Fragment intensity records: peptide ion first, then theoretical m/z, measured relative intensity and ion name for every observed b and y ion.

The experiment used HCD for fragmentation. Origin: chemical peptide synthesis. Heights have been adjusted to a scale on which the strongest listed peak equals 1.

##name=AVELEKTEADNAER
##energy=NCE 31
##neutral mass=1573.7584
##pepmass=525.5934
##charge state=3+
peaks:
171.113|0.394 <b2>
175.119|0.070 <y1>
245.124|0.003 <y4^2+>
300.155|0.069 <b3>
304.162|0.044 <y2>
338.156|0.004 <y6^2+>
375.199|0.056 <y3>
413.239|0.005 <b4>
489.242|0.198 <y4>
517.249|0.221 <y9^2+>
581.770|0.174 <y10^2+>
604.269|0.135 <y5>
638.312|0.302 <y11^2+>
675.306|0.201 <y6>
702.834|1.000 <y12^2+>
752.368|0.050 <y13^2+>
804.348|0.226 <y7>
900.467|0.004 <b8>
905.396|0.422 <y8>
1033.491|0.101 <y9>
1162.533|0.043 <y10>

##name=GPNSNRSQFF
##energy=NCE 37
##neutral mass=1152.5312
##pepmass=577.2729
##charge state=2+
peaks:
155.081|0.400 <b2>
166.086|0.684 <y1>
269.124|0.118 <b3>
313.155|0.358 <y2>
356.156|0.064 <b4>
357.170|0.111 <b7^2+>
421.199|0.073 <b8^2+>
441.213|0.048 <y3>
626.300|0.215 <b6>
684.346|0.157 <y5>
713.333|0.257 <b7>
798.389|0.286 <y6>
841.391|0.734 <b8>
885.421|0.724 <y7>
988.460|0.113 <b9>
999.464|1.000 <y8>

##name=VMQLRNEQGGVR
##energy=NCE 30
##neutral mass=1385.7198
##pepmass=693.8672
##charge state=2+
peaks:
175.119|1.000 <y1>
231.116|0.129 <b2>
359.175|0.364 <b3>
516.289|0.983 <y5>
628.360|0.174 <b5>
645.331|0.162 <y6>
759.374|0.583 <y7>
871.445|0.733 <b7>
999.504|0.428 <b8>
1113.547|0.136 <b10>
1212.615|0.641 <b11>

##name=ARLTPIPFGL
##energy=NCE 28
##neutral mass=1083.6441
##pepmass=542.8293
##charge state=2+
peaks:
132.102|0.044 <y1>
189.123|0.138 <y2>
228.146|0.005 <b2>
270.169|0.024 <b5^2+>
326.711|0.022 <b6^2+>
336.192|0.053 <y3>
341.230|0.005 <b3>
375.237|0.122 <b7^2+>
433.245|0.569 <y4>
442.277|0.056 <b4>
448.771|0.011 <b8^2+>
477.282|0.028 <b9^2+>
539.330|0.009 <b5>
546.329|0.003 <y5>
643.381|0.014 <y6>
652.414|1.000 <b6>
744.429|0.003 <y7>
749.467|0.002 <b7>
896.535|0.134 <b8>
953.557|0.066 <b9>

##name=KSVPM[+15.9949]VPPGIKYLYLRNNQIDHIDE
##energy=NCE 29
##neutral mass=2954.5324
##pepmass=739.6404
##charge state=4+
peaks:
148.060|0.400 <y1>
216.134|0.086 <b2>
263.087|0.127 <y2>
280.149|0.040 <b5^2+>
315.203|0.309 <b3>
376.171|0.079 <y3>
378.210|0.050 <b7^2+>
513.230|0.132 <y4>
559.291|0.168 <b5>
628.257|0.062 <y5>
645.330|0.124 <y15^3+>
657.368|0.084 <b12^2+>
658.359|0.377 <b6>
658.373|0.377 <b17^3+>
713.910|0.054 <b13^2+>
734.383|0.286 <y18^3+>
739.073|1.000 <b19^3+>
765.371|0.102 <y12^2+>
766.734|0.537 <y19^3+>
799.757|0.058 <y20^3+>
815.110|0.299 <b21^3+>
821.913|0.231 <y13^2+>
860.797|0.240 <b22^3+>
881.120|0.668 <y22^3+>
903.444|0.409 <y14^2+>
909.486|0.131 <b9>
967.492|0.138 <y15^2+>
1022.570|0.197 <b10>
1052.545|0.078 <y17^2+>
1101.071|0.104 <y18^2+>
1149.598|0.394 <y19^2+>

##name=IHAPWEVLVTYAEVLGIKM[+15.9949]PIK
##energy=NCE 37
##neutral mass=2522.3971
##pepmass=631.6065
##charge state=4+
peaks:
147.113|0.221 <y1>
251.150|0.396 <b2>
303.163|0.096 <b5^2+>
322.187|0.744 <b3>
357.250|0.342 <y3>
367.685|0.181 <b6^2+>
417.219|0.270 <b7^2+>
458.288|0.111 <y8^2+>
504.285|0.188 <y4>
572.344|0.071 <y10^2+>
605.319|0.320 <b5>
607.862|0.279 <y11^2+>
632.380|0.338 <y5>
689.394|0.234 <y12^2+>
734.362|1.000 <b6>
739.918|0.357 <y13^2+>
789.452|0.194 <y14^2+>
802.486|0.677 <y7>
833.430|0.873 <b7>
915.570|0.407 <y8>
946.515|0.304 <b8>
946.519|0.304 <b17^2+>
1014.638|0.156 <y9>
1143.681|0.106 <y10>
1214.718|0.151 <y11>

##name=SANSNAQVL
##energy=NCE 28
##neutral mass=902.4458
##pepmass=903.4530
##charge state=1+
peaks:
132.102|0.076 <y1>
159.076|0.043 <b2>
231.170|0.030 <y2>
273.119|0.186 <b3>
359.229|0.108 <y3>
360.151|0.168 <b4>
430.266|0.022 <y4>
474.194|0.213 <b5>
545.231|1.000 <b6>
631.341|0.026 <y6>
673.290|0.533 <b7>
745.384|0.030 <y7>
772.358|0.658 <b8>

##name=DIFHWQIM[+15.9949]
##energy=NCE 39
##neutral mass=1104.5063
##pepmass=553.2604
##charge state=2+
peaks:
166.053|1.000 <y1>
229.118|0.102 <b2>
279.137|0.242 <y2>
376.187|0.016 <b3>
513.246|0.407 <b4>
593.275|0.020 <y4>
699.325|0.199 <b5>
730.334|0.006 <y5>
827.383|0.240 <b6>
877.403|0.015 <y6>
940.468|0.020 <b7>

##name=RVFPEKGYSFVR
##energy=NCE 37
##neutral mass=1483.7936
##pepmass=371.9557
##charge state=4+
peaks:
175.119|0.841 <y1>
202.126|0.039 <b3^2+>
256.177|1.000 <b2>
274.187|0.704 <y2>
403.245|0.446 <b3>
407.732|0.043 <b7^2+>
421.256|0.301 <y3>
428.737|0.072 <y7^2+>
508.288|0.245 <y4>
629.341|0.283 <b5>
671.351|0.083 <y5>
728.373|0.600 <y6>
757.436|0.027 <b6>
814.457|0.021 <b7>
856.468|0.252 <y7>
985.510|0.158 <y8>

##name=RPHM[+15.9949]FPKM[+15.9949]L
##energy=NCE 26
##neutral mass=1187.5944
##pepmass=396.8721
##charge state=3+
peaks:
132.102|0.044 <y1>
196.114|0.085 <b3^2+>
252.646|0.020 <y4^2+>
254.161|1.000 <b2>
269.631|0.207 <b4^2+>
279.137|0.086 <y2>
343.166|0.092 <b5^2+>
391.220|0.226 <b3>
391.692|0.033 <b6^2+>
399.698|0.009 <y6^2+>
407.232|0.034 <y3>
455.739|0.202 <b7^2+>
468.228|0.172 <y7^2+>
504.285|0.225 <y4>
529.257|0.048 <b8^2+>
538.255|0.158 <b4>
651.353|0.085 <y5>
685.324|0.100 <b5>
798.389|0.027 <y6>
910.472|0.034 <b7>

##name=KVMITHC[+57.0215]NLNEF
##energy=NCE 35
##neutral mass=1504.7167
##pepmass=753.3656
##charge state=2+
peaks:
166.086|0.606 <y1>
228.171|0.364 <b2>
295.129|0.072 <y2>
355.705|0.033 <b6^2+>
359.211|0.285 <b3>
409.172|0.120 <y3>
435.720|0.222 <b7^2+>
472.295|0.223 <b4>
492.741|1.000 <b8^2+>
549.283|0.440 <b9^2+>
573.343|0.116 <b5>
606.305|0.380 <b10^2+>
670.826|0.257 <b11^2+>
710.402|0.277 <b6>
796.329|0.034 <y6>
933.388|0.150 <y7>
984.475|0.407 <b8>
1034.436|0.120 <y8>
1097.559|0.208 <b9>
1147.520|0.054 <y9>
1211.602|0.165 <b10>
1278.561|0.104 <y10>